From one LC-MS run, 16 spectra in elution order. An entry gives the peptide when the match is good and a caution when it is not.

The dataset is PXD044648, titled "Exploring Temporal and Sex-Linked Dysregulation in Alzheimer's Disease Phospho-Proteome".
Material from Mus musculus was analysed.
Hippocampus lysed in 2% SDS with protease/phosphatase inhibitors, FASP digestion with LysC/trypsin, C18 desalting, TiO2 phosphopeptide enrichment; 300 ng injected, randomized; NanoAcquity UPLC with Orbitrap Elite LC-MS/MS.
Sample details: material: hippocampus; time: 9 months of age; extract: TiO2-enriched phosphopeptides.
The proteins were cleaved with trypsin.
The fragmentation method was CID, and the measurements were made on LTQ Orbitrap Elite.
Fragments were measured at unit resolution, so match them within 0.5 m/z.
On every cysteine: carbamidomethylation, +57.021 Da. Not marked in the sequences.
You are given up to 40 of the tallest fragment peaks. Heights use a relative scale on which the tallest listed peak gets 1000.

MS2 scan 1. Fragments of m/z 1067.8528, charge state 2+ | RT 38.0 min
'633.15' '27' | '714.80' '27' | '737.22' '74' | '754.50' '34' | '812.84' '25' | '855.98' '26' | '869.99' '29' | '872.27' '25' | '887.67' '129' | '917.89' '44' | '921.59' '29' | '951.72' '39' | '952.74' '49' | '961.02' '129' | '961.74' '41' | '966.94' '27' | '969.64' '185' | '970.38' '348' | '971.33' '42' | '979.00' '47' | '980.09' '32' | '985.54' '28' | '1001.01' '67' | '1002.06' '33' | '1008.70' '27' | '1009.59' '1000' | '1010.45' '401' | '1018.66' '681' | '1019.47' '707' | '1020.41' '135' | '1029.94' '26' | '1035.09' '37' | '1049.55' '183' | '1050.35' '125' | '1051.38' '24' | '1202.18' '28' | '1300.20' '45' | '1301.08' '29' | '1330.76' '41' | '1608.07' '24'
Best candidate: AMGDEESGDS[Phospho]DGS[Phospho]PKTS[Phospho]PK (speculative); alternatively AMGDEES[Phospho]GDSDGS[Phospho]PKTS[Phospho]PK (speculative)
The peaks do not settle the modification site.
Observed mass: 2133.691 Da
Labelled peaks (best match): 737.22 [y6] | 966.94 [y17 2+] | 633.15 [b6] | 917.89 [y17-H3PO4 2+] | 1300.20 [b13-H3PO4] | 961.02 [b10-H3PO4 or y8] | 1018.66 [precursor-H3PO4 2+] | 1301.08 [b13-H3PO4 13C]

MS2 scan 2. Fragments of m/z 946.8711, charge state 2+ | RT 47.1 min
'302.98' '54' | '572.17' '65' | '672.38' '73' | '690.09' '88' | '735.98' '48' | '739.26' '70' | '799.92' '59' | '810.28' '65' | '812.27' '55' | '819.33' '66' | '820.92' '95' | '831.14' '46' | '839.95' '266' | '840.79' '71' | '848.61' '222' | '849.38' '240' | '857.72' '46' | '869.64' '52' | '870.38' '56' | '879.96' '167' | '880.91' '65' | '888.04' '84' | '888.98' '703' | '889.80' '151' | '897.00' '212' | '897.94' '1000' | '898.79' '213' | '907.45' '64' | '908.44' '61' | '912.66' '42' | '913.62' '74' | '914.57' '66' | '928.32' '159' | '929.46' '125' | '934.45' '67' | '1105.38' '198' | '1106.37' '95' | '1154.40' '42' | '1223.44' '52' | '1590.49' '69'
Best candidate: GPTS[Phospho]PST[Phospho]PRIS[Phospho]PGDQR (tentative); alternatively GPTS[Phospho]PS[Phospho]TPRIS[Phospho]PGDQR (speculative)
The peaks do not settle the modification site.
Observed mass: 1891.728 Da
Labelled peaks (best match): 302.98 [y2] | 572.17 [y5] | 739.26 [y6] | 1105.38 [y9] | 735.98 [y12 2+] | 819.33 [y13 2+] | 1154.40 [b10] | 1590.49 [b14] | 810.28 [y13-H2O 2+] | 820.92 [y14-H3PO4 2+] | 690.09 [b7-H3PO4] | 1223.44 [b11-H3PO4] | 897.94 [precursor-H3PO4 2+] | 1106.37 [y9 13C]

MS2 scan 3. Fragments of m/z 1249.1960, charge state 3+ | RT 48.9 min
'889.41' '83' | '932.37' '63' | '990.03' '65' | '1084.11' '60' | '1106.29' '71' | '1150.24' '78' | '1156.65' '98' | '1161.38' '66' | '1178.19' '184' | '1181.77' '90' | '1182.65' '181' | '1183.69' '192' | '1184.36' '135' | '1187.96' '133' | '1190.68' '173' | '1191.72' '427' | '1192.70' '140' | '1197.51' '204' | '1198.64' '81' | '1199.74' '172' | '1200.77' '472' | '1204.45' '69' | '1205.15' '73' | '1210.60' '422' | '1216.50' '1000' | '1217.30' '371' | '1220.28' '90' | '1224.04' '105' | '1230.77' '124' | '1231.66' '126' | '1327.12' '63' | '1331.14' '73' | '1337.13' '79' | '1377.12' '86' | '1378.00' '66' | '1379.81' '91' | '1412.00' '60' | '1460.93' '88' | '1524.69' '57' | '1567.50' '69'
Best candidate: LAAGAESPQPASGNS[Phospho]PSEDDRSKSAPTS[Phospho]PCDQELK isolated at M+1 (speculative); alternatively LAAGAESPQPASGNSPSEDDRS[Phospho]KSAPTS[Phospho]PCDQELK isolated at M+1 (speculative); alternatively LAAGAESPQPASGNSPSEDDRSKS[Phospho]APTS[Phospho]PCDQELK isolated at M+1 (speculative); alternatively LAAGAES[Phospho]PQPASGNSPSEDDRSKSAPTS[Phospho]PCDQELK isolated at M+1 (speculative)
The peaks do not settle the modification site.
Observed mass: 3744.566 Da (M+1 peak)
Labelled peaks (best match): 889.41 [y7] | 1460.93 [y26 2+] | 1210.60 [b24 2+] | 932.37 [b20-H3PO4 2+] | 1161.38 [b24-H3PO4 2+] | 1197.51 [b25-H3PO4 2+] | 1379.81 [b28-H3PO4 2+] | 1156.65 [y10-H3PO4 or b33-H2O 3+] | 1216.50 [precursor-H3PO4 3+]

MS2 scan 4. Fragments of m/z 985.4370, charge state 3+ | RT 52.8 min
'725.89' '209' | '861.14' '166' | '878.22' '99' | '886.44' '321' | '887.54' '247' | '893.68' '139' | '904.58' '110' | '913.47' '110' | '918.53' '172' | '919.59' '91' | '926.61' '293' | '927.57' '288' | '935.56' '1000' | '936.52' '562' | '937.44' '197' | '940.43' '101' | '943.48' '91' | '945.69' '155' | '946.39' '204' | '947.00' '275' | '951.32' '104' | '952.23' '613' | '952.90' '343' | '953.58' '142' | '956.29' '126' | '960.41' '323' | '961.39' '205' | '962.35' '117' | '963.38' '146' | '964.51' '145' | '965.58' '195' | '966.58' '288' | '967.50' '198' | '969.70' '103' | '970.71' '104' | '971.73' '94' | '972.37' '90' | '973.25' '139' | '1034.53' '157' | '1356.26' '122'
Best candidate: IEVDESNVGSSKEEPGESS[Phospho]PGDETVAPK isolated at M+1 (fair); alternatively IEVDESNVGSSKEEPGES[Phospho]SPGDETVAPK isolated at M+1 (speculative)
The peaks do not settle the modification site.
Observed mass: 2953.289 Da (M+1 peak)
Labelled peaks (best match): 913.47 [y9] | 725.89 [y14 2+] | 1034.53 [y20 2+] | 1356.26 [y26 2+] | 904.58 [y26 3+] | 886.44 [b8] | 943.48 [b9] | 952.23 [precursor-H3PO4 3+]

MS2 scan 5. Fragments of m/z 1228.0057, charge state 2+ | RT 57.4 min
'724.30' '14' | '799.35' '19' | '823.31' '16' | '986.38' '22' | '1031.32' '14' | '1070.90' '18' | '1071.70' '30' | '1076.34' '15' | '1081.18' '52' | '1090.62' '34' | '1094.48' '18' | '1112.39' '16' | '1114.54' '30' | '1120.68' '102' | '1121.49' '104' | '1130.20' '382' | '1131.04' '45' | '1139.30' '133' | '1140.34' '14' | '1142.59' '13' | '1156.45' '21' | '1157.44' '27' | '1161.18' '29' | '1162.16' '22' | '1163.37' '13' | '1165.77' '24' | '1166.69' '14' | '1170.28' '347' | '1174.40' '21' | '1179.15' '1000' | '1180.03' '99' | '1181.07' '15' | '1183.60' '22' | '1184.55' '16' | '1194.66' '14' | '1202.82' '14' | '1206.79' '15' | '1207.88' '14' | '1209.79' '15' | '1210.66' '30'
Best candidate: TDHGAEIVYKS[Phospho]PVVS[Phospho]GDTS[Phospho]PR (tentative); alternatively TDHGAEIVYKS[Phospho]PVVSGDT[Phospho]S[Phospho]PR (speculative); alternatively TDHGAEIVYKS[Phospho]PVVS[Phospho]GDT[Phospho]SPR (speculative)
The peaks do not settle the modification site.
Observed mass: 2453.997 Da
Labelled peaks (best match): 1174.40 [y10] | 986.38 [b9] | 1114.54 [b10] | 1156.45 [y10-H2O] | 1157.44 [y10-NH3] | 1183.60 [b11-H3PO4] | 1179.15 [precursor-H3PO4 2+] | 1184.55 [b11-H3PO4 13C]

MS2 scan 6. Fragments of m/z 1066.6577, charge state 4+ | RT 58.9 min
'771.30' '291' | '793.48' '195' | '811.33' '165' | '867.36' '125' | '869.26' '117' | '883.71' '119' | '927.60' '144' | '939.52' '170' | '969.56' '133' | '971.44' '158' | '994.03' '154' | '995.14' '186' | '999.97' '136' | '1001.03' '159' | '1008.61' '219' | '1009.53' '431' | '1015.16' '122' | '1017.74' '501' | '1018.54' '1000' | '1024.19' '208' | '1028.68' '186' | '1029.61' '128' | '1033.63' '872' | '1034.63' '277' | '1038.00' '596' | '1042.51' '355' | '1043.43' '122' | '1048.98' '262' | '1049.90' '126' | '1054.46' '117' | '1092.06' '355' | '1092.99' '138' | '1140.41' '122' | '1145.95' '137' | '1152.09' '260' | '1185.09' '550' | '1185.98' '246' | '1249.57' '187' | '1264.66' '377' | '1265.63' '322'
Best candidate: FTGYQTIQQQSSS[Phospho]ETEGEGGNTADAS[Phospho]S[Phospho]EEEGDRVEDGK (speculative); alternatively FTGYQTIQQQSS[Phospho]SETEGEGGNTADAS[Phospho]S[Phospho]EEEGDRVEDGK (speculative); alternatively FTGYQTIQQQS[Phospho]SSETEGEGGNTADAS[Phospho]S[Phospho]EEEGDRVEDGK (speculative)
The peaks do not settle the modification site.
Observed mass: 4262.602 Da
Labelled peaks (best match): 1092.06 [y20 2+] | 1185.09 [y22 2+] | 1249.57 [y23 2+] | 811.33 [b7] | 939.52 [b8] | 793.48 [b7-H2O] | 1264.66 [b11-H2O] | 1042.51 [precursor-H3PO4 4+] | 1265.63 [b11-H2O 13C]

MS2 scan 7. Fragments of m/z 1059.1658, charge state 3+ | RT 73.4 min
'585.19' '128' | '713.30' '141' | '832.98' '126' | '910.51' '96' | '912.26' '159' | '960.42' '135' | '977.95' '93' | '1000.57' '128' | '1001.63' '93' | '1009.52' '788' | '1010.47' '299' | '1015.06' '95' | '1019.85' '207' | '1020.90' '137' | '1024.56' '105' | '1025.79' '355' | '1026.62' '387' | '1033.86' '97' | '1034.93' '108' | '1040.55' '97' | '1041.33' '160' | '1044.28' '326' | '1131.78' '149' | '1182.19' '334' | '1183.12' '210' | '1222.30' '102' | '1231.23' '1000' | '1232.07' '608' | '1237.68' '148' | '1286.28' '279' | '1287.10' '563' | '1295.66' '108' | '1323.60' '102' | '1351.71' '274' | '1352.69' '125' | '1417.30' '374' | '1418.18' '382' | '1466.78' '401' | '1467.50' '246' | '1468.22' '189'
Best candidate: none found
Observed mass: 3174.476 Da

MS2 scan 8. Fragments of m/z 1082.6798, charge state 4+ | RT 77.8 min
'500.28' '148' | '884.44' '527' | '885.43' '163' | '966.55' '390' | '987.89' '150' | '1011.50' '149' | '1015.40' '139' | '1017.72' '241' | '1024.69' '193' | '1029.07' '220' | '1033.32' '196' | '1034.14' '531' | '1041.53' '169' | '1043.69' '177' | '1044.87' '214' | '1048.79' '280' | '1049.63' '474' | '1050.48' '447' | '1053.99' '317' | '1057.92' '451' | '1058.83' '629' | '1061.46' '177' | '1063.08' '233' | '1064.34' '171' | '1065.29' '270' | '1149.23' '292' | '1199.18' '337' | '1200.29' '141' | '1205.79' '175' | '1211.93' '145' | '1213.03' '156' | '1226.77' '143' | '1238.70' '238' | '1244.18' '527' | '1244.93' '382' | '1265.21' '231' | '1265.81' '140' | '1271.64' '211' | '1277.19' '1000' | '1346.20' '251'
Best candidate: no peptide assigned
Observed mass: 4326.690 Da

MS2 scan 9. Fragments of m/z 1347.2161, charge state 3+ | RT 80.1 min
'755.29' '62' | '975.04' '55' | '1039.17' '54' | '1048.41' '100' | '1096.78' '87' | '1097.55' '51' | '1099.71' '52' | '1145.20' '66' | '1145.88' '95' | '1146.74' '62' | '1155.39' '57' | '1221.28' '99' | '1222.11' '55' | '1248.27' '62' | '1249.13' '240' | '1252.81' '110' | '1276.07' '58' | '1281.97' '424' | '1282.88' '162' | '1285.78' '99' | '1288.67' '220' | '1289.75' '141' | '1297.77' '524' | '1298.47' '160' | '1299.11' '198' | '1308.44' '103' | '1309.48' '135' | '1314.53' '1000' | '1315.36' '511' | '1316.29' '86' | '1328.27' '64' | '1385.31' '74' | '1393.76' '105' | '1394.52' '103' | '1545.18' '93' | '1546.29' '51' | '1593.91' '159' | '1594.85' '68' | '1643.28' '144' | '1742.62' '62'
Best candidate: no reliable match
Observed mass: 4038.626 Da

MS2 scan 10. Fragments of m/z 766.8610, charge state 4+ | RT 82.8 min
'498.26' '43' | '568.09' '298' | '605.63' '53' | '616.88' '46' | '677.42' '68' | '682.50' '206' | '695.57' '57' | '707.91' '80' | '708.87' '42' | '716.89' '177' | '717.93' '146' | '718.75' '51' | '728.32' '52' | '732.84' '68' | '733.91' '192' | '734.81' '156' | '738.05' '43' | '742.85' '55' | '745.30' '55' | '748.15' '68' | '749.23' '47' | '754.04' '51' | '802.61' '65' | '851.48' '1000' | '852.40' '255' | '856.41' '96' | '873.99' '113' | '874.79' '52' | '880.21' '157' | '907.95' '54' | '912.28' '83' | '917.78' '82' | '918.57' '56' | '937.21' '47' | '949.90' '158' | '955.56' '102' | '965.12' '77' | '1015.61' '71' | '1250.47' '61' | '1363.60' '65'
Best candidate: SLLLADSN[Deamidated]GYTNLPDVVQPSHSPTENS[Phospho]K (fair); alternatively SLLLADSNGYTN[Deamidated]LPDVVQPSHSPTENS[Phospho]K (speculative)
Observed mass: 3063.415 Da
Labelled peaks (best match): 851.48 [y15 2+] | 568.09 [y15 3+] | 907.95 [y16 2+] | 965.12 [y17 2+] | 1015.61 [y18 2+] | 677.42 [y18 3+] | 856.41 [y23 3+] | 880.21 [y24 3+] | 917.78 [y25 3+] | 955.56 [y26 3+] | 498.26 [b5] | 1250.47 [b12] | 1363.60 [b13] | 754.04 [y14-H3PO4 2+] | 682.50 [b13 2+ or b7-H2O]

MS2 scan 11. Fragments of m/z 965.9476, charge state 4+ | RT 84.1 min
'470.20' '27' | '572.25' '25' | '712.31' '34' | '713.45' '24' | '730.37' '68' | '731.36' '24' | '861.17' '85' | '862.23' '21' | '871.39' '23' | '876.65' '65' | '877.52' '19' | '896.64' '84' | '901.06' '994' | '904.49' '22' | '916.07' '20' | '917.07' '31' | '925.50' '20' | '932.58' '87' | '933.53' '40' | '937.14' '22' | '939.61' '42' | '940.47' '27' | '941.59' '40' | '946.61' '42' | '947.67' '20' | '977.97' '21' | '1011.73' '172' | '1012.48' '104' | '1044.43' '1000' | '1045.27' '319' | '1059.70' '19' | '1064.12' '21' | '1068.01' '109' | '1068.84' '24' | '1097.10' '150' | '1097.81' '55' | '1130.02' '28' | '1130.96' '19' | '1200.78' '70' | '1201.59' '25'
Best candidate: FLPDVSAPPPEEPHSDSEGAGSGAQPHLLS[Phospho]VPELCR isolated at M+1 (fair)
Observed mass: 3859.761 Da (M+1 peak)
Labelled peaks: 901.06 [y16 2+] | 861.17 [y24 3+] | 1044.43 [y29 3+] | 1068.01 [y30 3+] | 1097.10 [y31 3+] | 572.25 [b5] | 730.37 [b7] | 712.31 [b7-H2O] | 1011.73 [y29-H3PO4 3+ or y28 3+] | 731.36 [b7 13C]

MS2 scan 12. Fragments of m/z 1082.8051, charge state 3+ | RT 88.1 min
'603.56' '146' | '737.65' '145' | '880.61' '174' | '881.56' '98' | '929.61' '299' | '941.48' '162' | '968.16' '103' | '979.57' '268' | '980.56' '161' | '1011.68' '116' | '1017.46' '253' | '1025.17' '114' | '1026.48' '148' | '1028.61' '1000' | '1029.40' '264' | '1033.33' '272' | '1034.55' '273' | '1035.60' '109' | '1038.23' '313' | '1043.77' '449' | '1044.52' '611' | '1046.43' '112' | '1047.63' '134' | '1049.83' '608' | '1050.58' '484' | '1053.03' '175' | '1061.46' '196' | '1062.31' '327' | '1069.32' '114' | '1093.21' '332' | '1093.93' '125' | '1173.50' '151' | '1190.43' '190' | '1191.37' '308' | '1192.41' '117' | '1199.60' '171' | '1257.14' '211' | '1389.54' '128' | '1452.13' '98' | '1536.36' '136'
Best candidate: none found
Observed mass: 3245.393 Da

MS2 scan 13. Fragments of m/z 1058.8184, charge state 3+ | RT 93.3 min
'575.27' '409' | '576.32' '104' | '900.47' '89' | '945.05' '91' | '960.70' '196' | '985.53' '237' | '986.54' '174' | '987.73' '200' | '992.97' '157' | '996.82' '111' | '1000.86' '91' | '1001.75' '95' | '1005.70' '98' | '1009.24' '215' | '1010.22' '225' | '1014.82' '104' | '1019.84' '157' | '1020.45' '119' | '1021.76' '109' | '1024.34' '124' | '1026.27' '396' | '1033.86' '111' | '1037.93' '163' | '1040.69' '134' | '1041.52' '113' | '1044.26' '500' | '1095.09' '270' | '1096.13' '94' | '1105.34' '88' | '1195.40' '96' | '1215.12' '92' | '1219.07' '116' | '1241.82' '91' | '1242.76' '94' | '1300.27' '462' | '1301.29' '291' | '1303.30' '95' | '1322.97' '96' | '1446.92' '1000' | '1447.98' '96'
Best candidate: S[Phospho]PQGLSDTGYSSDGISGSLGEIPSLIPSDEK isolated at M+1 (tentative); alternatively SPQGLS[Phospho]DTGYSSDGISGSLGEIPSLIPSDEK isolated at M+1 (speculative)
The peaks do not settle the modification site.
Observed mass: 3173.433 Da (M+1 peak)
Labelled peaks (best match): 575.27 [y5] | 985.53 [y9] | 900.47 [y18 2+] | 1000.86 [y20 2+] | 1044.26 [y21 2+] | 1300.27 [b26 2+] | 1026.27 [precursor-H3PO4 3+] | 576.32 [y5 13C] | 986.54 [y9 13C]

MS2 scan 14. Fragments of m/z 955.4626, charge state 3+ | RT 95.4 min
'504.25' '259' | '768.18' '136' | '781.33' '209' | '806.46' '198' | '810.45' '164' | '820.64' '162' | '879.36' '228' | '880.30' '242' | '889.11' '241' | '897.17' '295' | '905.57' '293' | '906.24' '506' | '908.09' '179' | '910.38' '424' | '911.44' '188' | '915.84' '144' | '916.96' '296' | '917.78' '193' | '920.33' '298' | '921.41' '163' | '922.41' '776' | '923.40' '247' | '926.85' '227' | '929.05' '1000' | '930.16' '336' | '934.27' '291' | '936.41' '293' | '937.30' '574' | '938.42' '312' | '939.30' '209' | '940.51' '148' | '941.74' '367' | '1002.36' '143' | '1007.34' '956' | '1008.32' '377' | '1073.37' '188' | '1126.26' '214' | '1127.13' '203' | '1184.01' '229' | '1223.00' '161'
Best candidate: EAEALLQSMGLTTDSPIVPPPMS[Phospho]PSSK isolated at M+1 (tentative); alternatively EAEALLQSMGLTTDSPIVPPPMSPSS[Phospho]K isolated at M+1 (speculative); alternatively EAEALLQSMGLTTDSPIVPPPMSPS[Phospho]SK isolated at M+1 (speculative)
The peaks do not settle the modification site.
Observed mass: 2863.366 Da (M+1 peak)
Labelled peaks (best match): 910.38 [y8] | 1007.34 [y9] | 504.25 [y9 2+] | 810.45 [y15 2+] | 879.36 [b17 2+] | 929.05 [b18 2+] | 897.17 [y18-H3PO4 2+] | 922.41 [precursor-H3PO4 3+] | 911.44 [y8 13C] | 1008.32 [y9 13C]

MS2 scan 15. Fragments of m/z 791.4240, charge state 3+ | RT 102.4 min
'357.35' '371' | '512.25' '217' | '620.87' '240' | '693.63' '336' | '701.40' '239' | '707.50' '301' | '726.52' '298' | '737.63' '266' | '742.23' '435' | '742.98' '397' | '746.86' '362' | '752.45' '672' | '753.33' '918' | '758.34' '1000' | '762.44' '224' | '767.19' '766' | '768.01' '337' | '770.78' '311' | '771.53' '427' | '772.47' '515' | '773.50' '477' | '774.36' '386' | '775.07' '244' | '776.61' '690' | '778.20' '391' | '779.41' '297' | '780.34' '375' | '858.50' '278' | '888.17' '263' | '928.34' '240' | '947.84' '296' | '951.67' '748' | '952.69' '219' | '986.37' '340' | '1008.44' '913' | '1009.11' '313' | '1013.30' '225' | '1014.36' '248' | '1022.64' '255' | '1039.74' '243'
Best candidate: VIST[Phospho]PPTPIFPISDDIGAIPIK isolated at M+1 (speculative); alternatively VISTPPT[Phospho]PIFPISDDIGAIPIK isolated at M+1 (speculative); alternatively VIS[Phospho]TPPTPIFPISDDIGAIPIK isolated at M+1 (speculative)
The peaks do not settle the modification site.
Observed mass: 2371.250 Da (M+1 peak)
Labelled peaks (best match): 357.35 [y3] | 693.63 [y13 2+] | 776.61 [b7] | 951.67 [b18 2+] | 1008.44 [b19 2+]

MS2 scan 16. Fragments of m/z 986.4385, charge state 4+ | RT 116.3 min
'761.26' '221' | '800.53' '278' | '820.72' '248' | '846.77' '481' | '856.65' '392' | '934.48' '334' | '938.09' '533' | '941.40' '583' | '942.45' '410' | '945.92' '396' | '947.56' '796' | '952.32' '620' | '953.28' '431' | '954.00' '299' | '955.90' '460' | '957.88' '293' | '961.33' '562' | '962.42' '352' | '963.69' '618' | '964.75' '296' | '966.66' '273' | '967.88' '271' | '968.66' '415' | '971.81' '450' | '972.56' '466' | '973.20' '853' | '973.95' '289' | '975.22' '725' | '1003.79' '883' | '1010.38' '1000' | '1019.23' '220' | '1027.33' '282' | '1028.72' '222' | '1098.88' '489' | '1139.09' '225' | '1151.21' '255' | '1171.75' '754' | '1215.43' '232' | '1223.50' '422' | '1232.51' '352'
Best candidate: no confident match
Observed mass: 3941.725 Da